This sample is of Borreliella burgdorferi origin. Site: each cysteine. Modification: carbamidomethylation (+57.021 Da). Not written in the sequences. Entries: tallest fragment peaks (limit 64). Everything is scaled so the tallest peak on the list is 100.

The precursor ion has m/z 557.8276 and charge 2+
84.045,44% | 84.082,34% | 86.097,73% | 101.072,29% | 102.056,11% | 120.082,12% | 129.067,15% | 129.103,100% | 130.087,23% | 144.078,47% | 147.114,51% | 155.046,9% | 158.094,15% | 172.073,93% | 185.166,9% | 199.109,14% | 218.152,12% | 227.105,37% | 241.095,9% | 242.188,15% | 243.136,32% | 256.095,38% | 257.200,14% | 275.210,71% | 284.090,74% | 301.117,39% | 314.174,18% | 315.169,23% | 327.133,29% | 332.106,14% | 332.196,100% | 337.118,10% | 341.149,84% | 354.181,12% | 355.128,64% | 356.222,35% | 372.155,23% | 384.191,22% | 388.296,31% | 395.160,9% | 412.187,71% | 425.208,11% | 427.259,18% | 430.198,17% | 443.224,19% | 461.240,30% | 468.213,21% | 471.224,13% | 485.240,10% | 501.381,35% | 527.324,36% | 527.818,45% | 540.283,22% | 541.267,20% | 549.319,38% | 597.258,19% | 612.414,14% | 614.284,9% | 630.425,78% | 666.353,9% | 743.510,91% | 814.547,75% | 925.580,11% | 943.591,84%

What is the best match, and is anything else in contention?
(+42.01)-TNNILKNKK
Match confidence: fairly high
Not ruled out: none close

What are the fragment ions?
84.082 imm K-NH3; 86.097 imm L/I; 129.103 y1-H2O; 130.087 y1-NH3; 147.114 y1; 257.200 y2-H2O; 275.210 y2; 355.128 b3-NH3; 372.155 b3; 468.213 b4-NH3; 485.240 b4; 549.319 precursor-NH3++

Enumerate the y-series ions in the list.
y1 and y2.

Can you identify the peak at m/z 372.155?
What appears at m/z 372.155 is b3, namely the first 3 residues (TNN), charge 1+.

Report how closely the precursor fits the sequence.
The calculated m/z comes out at 557.8326, for an error of -8.9 ppm.